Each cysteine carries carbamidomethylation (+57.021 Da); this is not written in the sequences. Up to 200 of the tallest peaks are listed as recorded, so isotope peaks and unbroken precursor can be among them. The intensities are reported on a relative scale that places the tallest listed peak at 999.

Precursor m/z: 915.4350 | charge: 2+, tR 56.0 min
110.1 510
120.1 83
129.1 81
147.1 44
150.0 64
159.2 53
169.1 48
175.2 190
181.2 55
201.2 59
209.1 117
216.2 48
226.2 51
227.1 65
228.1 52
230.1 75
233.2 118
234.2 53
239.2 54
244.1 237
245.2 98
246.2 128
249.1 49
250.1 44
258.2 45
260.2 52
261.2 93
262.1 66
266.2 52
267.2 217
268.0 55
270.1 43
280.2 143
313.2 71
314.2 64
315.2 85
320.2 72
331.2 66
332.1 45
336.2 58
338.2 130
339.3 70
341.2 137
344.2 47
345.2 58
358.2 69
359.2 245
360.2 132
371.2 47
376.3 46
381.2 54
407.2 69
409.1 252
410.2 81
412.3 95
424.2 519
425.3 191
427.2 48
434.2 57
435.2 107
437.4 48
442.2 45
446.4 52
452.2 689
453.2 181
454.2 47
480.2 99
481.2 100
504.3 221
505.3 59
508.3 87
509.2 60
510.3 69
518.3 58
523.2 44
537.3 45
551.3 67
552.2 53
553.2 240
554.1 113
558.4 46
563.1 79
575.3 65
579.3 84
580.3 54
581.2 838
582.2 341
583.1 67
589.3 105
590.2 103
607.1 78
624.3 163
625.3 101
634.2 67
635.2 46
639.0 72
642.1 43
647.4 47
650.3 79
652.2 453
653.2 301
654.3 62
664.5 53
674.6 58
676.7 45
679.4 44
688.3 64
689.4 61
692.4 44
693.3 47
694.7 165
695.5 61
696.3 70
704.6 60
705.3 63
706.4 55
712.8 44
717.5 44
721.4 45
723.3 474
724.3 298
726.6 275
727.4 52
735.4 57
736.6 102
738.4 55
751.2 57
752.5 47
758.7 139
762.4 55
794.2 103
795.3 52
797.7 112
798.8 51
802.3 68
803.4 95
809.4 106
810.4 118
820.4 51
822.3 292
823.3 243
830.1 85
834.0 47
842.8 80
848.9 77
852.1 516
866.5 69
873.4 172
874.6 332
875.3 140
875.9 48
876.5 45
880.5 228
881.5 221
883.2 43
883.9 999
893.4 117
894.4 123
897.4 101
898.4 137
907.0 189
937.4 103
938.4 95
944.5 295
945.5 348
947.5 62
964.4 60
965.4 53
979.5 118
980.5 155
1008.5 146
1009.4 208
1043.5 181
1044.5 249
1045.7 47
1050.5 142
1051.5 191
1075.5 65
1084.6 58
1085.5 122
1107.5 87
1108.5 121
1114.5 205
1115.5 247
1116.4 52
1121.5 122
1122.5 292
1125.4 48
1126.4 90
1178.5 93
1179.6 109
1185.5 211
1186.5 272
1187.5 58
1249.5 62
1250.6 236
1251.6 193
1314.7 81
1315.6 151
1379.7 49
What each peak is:
| m/z | ion |
|---|---|
| 175.2 | y1 |
| 435.2 | y3 |
| 866.5 | y7 |
| 937.4 | y8 |
| 1008.5 | y9 |
| 1107.5 | y10 |
| 1178.5 | y11 |
| 1249.5 | y12 |
| 244.1 | b3 |
| 315.2 | b4 |
| 452.2 | b5 |
| 581.2 | b6 |
| 652.2 | b7 |
| 723.3 | b8 |
| 822.3 | b9 |
| 893.4 | b10 |
| 964.4 | b11 |
| 434.2 | b5-H2O |
| 563.1 | b6-H2O |
| 634.2 | b7-H2O |
| 705.3 | b8-H2O |
| 875.3 | b10-H2O |
| 424.2 | a5 |
| 553.2 | a6 |
| 624.3 | a7 |
| 110.1 | immonium H |
| 453.2 | b5 iso1 |
First choice: GDAAHEAAVAANVAM[Oxidation]LM[Oxidation]R 99%
Mods: oxidation on M15 and oxidation on M17 | Chemical formula: C74H124N24O26S2 | Calculated monoisotopic mass: 1828.8560 Da | Mass error: -0.3 ppm | Bond coverage: 11 of 17 | Measured neutral mass: 1828.855 Da | Order not fixed by the main ion series: G1-A3, N12-M15, L16-M17

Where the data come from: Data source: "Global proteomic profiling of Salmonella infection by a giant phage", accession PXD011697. The analysed material came from Salmonella phage SPN3US. Recorded for this sample: material: cells; medium: M9CA medium with glucose. Proteolytic enzyme: trypsin. These spectra were measured on Orbitrap Fusion Lumos. Fragment m/z values are accurate only to about 0.5.